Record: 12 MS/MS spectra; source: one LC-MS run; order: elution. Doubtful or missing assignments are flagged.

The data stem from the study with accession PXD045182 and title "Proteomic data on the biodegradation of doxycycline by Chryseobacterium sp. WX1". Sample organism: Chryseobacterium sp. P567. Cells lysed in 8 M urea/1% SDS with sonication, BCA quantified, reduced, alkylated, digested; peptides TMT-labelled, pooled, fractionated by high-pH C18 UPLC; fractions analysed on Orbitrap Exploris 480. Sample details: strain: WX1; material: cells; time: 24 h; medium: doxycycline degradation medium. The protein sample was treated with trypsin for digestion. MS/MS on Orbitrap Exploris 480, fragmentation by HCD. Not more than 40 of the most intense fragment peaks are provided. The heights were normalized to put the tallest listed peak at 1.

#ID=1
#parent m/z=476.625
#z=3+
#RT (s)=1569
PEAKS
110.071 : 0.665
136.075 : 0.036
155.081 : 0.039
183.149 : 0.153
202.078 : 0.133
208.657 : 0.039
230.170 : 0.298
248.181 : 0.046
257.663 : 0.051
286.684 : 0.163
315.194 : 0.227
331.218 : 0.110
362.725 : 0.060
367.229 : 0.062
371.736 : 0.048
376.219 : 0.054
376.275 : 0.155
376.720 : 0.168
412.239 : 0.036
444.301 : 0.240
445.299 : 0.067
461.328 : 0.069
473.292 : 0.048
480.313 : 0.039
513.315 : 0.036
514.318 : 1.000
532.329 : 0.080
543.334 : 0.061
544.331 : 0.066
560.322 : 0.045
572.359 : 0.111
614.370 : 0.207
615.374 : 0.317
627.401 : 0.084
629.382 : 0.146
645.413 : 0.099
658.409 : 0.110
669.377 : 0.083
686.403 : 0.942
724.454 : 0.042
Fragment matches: y(1) +K[TMT6plex] = 376.275; y(2) +S[Dehydrated] = 445.299; y(3) +S = 532.329; y(4) +L = 645.413; y(5)^2 +P = 371.736; b(1) +[TMT6plex]-T = 331.218; b(2) +I = 444.301; b(3) +Q = 572.359; b(4) +G = 629.382; b(5) +G = 686.403; y(3)-H2O = 514.318; y(3)-H2O^2 = 257.663; y(4)-H2O = 627.401; y(5)-H2O = 724.454; b(5)-NH3 = 669.377; a(5) = 658.409; GP internal = 155.081; whole tag = 230.170
Shortlist:
  [TMT6plex]-TIQGGPLSS[Dehydrated]K[TMT6plex] (prob. 80%)
  [TMT6plex]-TIQGGPLS[Dehydrated]SK[TMT6plex] (prob. 10%)
Localization is not certain.

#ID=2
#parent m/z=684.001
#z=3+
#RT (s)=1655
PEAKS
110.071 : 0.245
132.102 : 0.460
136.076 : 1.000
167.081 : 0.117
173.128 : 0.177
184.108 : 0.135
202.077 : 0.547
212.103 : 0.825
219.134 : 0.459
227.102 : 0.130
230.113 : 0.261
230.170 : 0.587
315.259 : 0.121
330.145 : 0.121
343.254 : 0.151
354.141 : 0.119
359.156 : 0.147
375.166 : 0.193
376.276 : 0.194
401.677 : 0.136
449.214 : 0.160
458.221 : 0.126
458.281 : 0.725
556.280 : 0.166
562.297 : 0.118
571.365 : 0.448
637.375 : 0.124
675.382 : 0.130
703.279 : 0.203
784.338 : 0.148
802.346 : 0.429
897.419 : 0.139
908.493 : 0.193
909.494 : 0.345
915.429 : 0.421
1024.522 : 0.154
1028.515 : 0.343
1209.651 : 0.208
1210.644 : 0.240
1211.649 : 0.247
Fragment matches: y(1) +L = 132.102; y(2) +S = 219.134; b(3) +ESH = 354.141; b(6) +PHD = 703.279; b(7) +V = 802.346; b(7)^2 = 401.677; b(8) +I = 915.429; b(8)^2 = 458.221; b(9) +I = 1028.515; b(7)-H2O = 784.338; b(8)-H2O = 897.419; b(8)-H2O^2 = 449.214; b(10)-H2O^2 = 556.280; PN-CO internal = 184.108; PN internal = 212.103; TQ internal = 230.113; TQE internal = 359.156; PNY internal = 375.166; PHDVI internal = 562.297; PHDVII internal = 675.382; Imm-H = 110.071; Imm-Y = 136.076
Shortlist:
  ESHPHDVIITQEAPNYSL (prob. 90%)
Molecular formula: C90H136N24O31
Bond coverage: 7 of 17
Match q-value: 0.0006

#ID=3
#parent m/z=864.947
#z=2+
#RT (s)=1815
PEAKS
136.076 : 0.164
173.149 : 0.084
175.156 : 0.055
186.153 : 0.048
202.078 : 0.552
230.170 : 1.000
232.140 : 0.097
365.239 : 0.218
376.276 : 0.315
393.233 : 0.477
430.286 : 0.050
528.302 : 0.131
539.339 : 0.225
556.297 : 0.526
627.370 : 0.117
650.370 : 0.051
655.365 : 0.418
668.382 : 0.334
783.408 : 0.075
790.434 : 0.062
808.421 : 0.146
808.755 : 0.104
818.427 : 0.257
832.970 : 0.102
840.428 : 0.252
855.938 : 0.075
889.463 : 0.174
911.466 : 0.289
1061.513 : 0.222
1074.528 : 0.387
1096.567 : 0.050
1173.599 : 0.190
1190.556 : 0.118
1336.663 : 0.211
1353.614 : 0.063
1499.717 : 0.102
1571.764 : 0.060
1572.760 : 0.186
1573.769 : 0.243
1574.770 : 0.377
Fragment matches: y(1) +K[TMT6plex] = 376.276; y(2) +Y = 539.339; y(3) +E = 668.382; y(4) +D = 783.408; y(5) +G = 840.428; y(6) +A = 911.466; y(7) +Y = 1074.528; y(8) +V = 1173.599; y(9) +Y = 1336.663; b(1) +[TMT6plex]-Y = 393.233; b(2) +Y = 556.297; b(3) +V = 655.365; b(4) +Y = 818.427; b(5) +A = 889.463; b(7) +GD = 1061.513; b(8) +E = 1190.556; b(9) +Y = 1353.614; y(3)-H2O = 650.370; a(1) = 365.239; a(2) = 528.302; a(3) = 627.370; a(4) = 790.434; precursor-H2O^2 = 855.938; Imm-Y = 136.076; whole tag = 230.170
Shortlist:
  [TMT6plex]-YYVYAGDEYK[TMT6plex] (prob. 99%)
Molecular formula: C77[13C]8H119N13[15N]2O23
Bond coverage: 9 of 9
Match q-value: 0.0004

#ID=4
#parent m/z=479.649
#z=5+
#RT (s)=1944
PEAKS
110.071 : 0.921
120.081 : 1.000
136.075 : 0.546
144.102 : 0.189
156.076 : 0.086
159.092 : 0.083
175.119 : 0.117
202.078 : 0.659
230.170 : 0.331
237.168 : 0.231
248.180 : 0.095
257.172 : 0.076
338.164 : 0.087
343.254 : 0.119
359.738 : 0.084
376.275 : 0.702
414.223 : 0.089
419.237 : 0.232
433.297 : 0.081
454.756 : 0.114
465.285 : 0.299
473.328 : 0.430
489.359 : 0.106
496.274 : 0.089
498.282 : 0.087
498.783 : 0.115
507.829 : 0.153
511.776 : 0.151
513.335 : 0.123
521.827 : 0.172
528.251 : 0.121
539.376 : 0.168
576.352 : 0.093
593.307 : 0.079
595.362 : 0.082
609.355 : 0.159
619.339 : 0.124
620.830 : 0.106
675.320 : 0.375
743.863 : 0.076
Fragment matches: -
Shortlist: no reliable match

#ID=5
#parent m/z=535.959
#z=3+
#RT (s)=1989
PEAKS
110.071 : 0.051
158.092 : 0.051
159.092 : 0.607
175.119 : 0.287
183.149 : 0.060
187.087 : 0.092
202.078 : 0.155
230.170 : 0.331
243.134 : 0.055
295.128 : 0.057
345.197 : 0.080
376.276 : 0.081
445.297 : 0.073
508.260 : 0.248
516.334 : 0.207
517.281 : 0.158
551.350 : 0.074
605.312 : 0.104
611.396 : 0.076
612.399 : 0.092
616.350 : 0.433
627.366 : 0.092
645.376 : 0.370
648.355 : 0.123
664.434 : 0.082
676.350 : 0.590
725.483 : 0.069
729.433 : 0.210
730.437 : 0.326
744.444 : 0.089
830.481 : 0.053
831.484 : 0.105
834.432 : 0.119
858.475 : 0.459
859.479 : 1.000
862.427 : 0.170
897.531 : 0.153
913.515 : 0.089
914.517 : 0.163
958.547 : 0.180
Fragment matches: y(1) +K[TMT6plex] = 376.276; y(2) +S[Dehydrated] = 445.297; y(3) +A = 516.334; y(4) +E = 645.376; y(5) +V = 744.444; b(1) +[TMT6plex]-D = 345.197; b(2) +Y = 508.260; b(3) +P = 605.312; b(4) +A = 676.350; b(5) +W = 862.427; y(4)-H2O = 627.366; a(4) = 648.355; a(5) = 834.432; Imm-W = 159.092; whole tag = 230.170
Shortlist:
  [TMT6plex]-DYPAWVEAS[Dehydrated]K[TMT6plex] (prob. 90%)
Molecular formula: C70[13C]8H114N14[15N]2O20
Bond coverage: 9 of 9
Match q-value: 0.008

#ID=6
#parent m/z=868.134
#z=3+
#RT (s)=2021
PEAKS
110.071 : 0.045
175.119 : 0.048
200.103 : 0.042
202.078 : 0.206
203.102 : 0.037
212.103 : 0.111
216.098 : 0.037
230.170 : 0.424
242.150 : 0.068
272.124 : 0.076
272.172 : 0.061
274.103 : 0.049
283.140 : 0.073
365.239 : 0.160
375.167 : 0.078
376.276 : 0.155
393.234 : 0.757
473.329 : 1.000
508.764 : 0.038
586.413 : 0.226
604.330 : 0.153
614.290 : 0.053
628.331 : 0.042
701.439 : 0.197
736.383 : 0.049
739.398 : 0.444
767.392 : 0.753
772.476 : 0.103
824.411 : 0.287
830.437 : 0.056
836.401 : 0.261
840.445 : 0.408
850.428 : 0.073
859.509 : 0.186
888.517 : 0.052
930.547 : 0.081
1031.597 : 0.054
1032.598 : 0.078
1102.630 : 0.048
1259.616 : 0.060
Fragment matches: y(1) +K[TMT6plex] = 376.276; y(2) +P = 473.329; y(3) +L = 586.413; y(4) +D = 701.439; y(5) +A = 772.476; y(6) +S = 859.509; y(7) +A = 930.547; y(8) +T = 1031.597; y(9) +A = 1102.630; b(2) +TT = 203.102; b(13) = 1259.616; b(3)-H2O = 272.124; b(7)-H2O = 628.331; SAD internal = 274.103; whole tag = 230.170
Shortlist:
  TTSLGSVGQNTNVIQATASADLPK[TMT6plex] (prob. 90%)
Molecular formula: C107[13C]4H189N30[15N]O40
Bond coverage: 11 of 23
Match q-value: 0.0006

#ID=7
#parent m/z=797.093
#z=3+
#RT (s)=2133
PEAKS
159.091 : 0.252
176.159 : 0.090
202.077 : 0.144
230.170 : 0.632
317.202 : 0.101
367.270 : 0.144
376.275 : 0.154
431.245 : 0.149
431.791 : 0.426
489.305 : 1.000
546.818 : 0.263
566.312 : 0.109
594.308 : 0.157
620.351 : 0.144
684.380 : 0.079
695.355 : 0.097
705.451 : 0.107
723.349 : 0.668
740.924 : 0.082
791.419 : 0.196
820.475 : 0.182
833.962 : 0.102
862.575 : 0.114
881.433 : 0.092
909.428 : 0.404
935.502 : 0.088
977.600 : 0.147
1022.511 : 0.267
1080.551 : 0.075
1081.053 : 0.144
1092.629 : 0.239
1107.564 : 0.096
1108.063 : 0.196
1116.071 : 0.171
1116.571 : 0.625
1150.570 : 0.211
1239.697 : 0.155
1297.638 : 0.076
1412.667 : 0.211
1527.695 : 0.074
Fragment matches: y(1) +K[TMT6plex] = 376.275; y(2)^2 +K[TMT6plex] = 367.270; y(3) +E = 862.575; y(3)^2 = 431.791; y(4) +D = 977.600; y(4)^2 = 489.305; y(5) +N[Deamidated] = 1092.629; y(5)^2 = 546.818; y(6) +F = 1239.697; y(6)^2 = 620.351; y(7)^2 +Q = 684.380; y(8)^2 +L = 740.924; y(9)^2 +W = 833.962; b(1) +[TMT6plex]-S = 317.202; b(2) +N = 431.245; b(3) +Y = 594.308; b(4) +E = 723.349; b(5) +W = 909.428; b(6) +L = 1022.511; b(7) +Q = 1150.570; b(8) +F = 1297.638; b(9) +N[Deamidated] = 1412.667; b(10) +D = 1527.695; a(3) = 566.312; a(4) = 695.355; a(5) = 881.433; precursor-NH3^3 = 791.419; Imm-W = 159.091; whole tag = 230.170
Shortlist:
  [TMT6plex]-SNYEWLQFN[Deamidated]DEK[TMT6plex]K[TMT6plex] (prob. 99%)
Molecular formula: C101[13C]12H168N21[15N]3O32
Bond coverage: 12 of 12
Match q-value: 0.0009

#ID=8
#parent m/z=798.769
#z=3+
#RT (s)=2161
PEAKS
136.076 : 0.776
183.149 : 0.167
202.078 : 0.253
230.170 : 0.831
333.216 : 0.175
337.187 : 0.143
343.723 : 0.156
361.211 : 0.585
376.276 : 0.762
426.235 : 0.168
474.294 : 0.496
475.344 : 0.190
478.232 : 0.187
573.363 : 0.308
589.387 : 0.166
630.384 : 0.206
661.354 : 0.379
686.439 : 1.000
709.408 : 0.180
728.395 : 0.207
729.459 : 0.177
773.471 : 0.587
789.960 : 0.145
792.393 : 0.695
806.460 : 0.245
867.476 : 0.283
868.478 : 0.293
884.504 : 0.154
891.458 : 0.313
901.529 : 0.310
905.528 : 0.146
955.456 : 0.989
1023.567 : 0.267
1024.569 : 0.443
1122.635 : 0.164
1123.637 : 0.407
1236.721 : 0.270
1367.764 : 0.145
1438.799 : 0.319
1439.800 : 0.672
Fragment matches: y(1) +K[TMT6plex] = 376.276; y(2) +V = 475.344; y(3) +N = 589.387; y(4) +P = 686.439; y(4)^2 = 343.723; y(5) +S = 773.471; y(6) +Q = 901.529; y(14)^2 = 867.476; b(4) = 661.354; b(5) +M = 792.393; b(6) +Y = 955.456; y(6)-NH3 = 884.504; b(5)-CH4SO = 728.395; b(6)-CH4SO = 891.458; IQSP internal = 426.235; Imm-Y = 136.076; whole tag = 230.170
Shortlist:
  [TMT6plex]-M[Oxidation]GVQMYPLSGAIQSPNVK[TMT6plex] (prob. 95%)
Molecular formula: C100[13C]8H178N24[15N]2O30S2
Bond coverage: 9 of 17
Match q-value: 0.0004

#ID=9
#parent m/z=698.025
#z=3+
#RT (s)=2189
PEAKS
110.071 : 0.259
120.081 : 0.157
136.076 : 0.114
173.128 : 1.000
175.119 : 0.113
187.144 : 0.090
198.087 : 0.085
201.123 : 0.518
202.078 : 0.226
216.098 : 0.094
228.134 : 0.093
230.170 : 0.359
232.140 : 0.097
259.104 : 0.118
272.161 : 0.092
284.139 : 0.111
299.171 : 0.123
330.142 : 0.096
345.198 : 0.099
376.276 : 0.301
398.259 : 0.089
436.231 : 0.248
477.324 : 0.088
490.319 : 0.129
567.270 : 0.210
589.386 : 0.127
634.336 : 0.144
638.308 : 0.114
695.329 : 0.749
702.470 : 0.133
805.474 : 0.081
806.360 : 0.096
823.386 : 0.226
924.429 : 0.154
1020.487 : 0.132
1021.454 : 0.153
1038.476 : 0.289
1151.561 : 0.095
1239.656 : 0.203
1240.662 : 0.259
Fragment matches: y(1) +R = 175.119; y(2) +G = 232.140; y(4) +GF = 436.231; y(5) +M = 567.270; y(5)^2 = 284.139; y(6) +A = 638.308; y(7) +G = 695.329; y(8) +Q = 823.386; y(9) +T = 924.429; y(10) +N = 1038.476; y(11) +I = 1151.561; b(2) +SL = 201.123; b(3) +A = 272.161; y(8)-NH3 = 806.360; y(10)-NH3 = 1021.454; a(2) = 173.128; NT-H2O internal = 198.087; NT internal = 216.098; NI internal = 228.134; SGN internal = 259.104; IQG internal = 299.171; ASGN internal = 330.142; Imm-F = 120.081
Shortlist:
  SLASGNIQGLINTQGAMGFGR (prob. 99%)
Molecular formula: C88H146N28O29S
Bond coverage: 12 of 20
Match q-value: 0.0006

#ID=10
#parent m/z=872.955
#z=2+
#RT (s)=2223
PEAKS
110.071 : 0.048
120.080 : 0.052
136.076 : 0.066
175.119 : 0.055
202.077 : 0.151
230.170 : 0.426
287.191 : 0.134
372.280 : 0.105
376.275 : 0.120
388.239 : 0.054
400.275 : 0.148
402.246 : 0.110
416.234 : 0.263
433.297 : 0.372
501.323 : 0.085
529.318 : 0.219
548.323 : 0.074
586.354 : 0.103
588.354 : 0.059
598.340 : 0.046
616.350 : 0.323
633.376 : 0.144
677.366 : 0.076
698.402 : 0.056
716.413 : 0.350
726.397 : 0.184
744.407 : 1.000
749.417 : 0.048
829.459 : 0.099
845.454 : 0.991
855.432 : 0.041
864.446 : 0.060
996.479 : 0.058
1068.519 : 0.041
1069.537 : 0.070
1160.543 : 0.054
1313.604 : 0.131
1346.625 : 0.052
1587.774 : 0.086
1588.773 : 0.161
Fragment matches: y(1) +K[TMT6plex] = 376.275; y(2) +G = 433.297; y(3) +N[Deamidated] = 548.323; y(4) +E = 677.366; y(7) +GFD = 996.479; b(1) +[TMT6plex]-G = 287.191; b(2) +I = 400.275; b(3) +W = 586.354; b(4) +Y = 749.417; a(2) = 372.280; Imm-F = 120.080; Imm-Y = 136.076; whole tag = 230.170
Shortlist:
  [TMT6plex]-GIWYGFDEN[Deamidated]GK[TMT6plex] (prob. 90%)
Molecular formula: C76[13C]8H119N15[15N]2O23
Bond coverage: 8 of 10
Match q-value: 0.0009

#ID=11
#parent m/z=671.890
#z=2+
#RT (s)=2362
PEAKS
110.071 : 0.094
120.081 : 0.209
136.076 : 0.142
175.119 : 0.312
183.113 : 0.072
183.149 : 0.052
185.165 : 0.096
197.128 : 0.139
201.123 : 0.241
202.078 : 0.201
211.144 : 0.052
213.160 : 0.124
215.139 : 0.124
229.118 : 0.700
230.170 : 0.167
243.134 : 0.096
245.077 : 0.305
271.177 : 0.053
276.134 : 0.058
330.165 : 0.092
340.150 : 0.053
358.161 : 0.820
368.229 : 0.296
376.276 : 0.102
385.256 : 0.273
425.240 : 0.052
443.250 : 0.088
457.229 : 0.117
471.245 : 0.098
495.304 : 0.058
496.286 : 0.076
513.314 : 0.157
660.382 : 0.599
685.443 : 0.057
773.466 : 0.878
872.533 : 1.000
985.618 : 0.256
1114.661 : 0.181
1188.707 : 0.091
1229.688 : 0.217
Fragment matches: y(1) +R = 175.119; y(3) +PL = 385.256; y(4) +Q = 513.314; y(5) +F = 660.382; y(6) +L = 773.466; y(7) +V = 872.533; y(8) +I = 985.618; y(9) +E = 1114.661; y(10) +D = 1229.688; b(2) +ID = 229.118; b(3) +E = 358.161; b(4) +I = 471.245; y(2)-NH3 = 271.177; y(3)-NH3 = 368.229; y(4)-H2O = 495.304; y(4)-NH3 = 496.286; b(3)-H2O = 340.150; a(2) = 201.123; a(3) = 330.165; a(4) = 443.250; PL-CO internal = 183.149; IV-CO internal = 185.165; PL internal = 211.144; IV internal = 213.160; EI-CO internal = 215.139; EI internal = 243.134; DE internal = 245.077; FQ internal = 276.134; DEIV internal = 457.229; Imm-F = 120.081
Shortlist:
  IDEIVLFQPLR (prob. 99%)
Molecular formula: C63H103N15O17
Bond coverage: 9 of 10
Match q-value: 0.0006

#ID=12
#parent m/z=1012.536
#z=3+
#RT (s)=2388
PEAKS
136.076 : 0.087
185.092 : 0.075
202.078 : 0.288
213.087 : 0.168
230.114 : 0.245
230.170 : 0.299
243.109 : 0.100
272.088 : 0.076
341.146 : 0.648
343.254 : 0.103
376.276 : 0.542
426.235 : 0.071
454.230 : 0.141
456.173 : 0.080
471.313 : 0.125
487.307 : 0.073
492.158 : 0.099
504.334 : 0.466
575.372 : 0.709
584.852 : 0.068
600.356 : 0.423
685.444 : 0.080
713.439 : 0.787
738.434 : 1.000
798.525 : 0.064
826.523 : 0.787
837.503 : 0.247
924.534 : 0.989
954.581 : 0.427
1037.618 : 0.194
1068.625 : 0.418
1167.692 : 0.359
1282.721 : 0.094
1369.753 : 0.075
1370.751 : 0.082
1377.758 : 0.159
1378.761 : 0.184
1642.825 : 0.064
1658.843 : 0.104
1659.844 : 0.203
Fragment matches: y(1) +K[TMT6plex] = 376.276; y(2) +Q = 504.334; y(3) +A = 575.372; y(4) +Y = 738.434; y(5) +V = 837.503; y(6) +S = 924.534; y(7) +I = 1037.618; y(10) +PDQ = 1377.758; b(1) +[TMT6plex]-L = 343.254; b(2) +Q = 471.313; b(3) +E = 600.356; b(4) +L = 713.439; b(5) +I = 826.523; b(6) +Q = 954.581; b(7) +N = 1068.625; b(8) +V = 1167.692; b(9) +N[Deamidated] = 1282.721; b(10) +S = 1369.753; b(13) +SSD = 1658.843; y(2)-NH3 = 487.307; a(4) = 685.444; a(5) = 798.525; DP-CO internal = 185.092; DP internal = 213.087; QN internal = 243.109; PDQ internal = 341.146; PDQI internal = 454.230; DPDQ internal = 456.173; Imm-Y = 136.076; whole tag = 230.170; b(10) 13C = 1370.751; y(10) 13C = 1378.761; b(13) 13C = 1659.844
Shortlist:
  [TMT6plex]-LQELIQNVN[Deamidated]SSSDPDQISVYAQK[TMT6plex] (prob. 98%)
Molecular formula: C126[13C]8H217N31[15N]2O46
Bond coverage: 18 of 22
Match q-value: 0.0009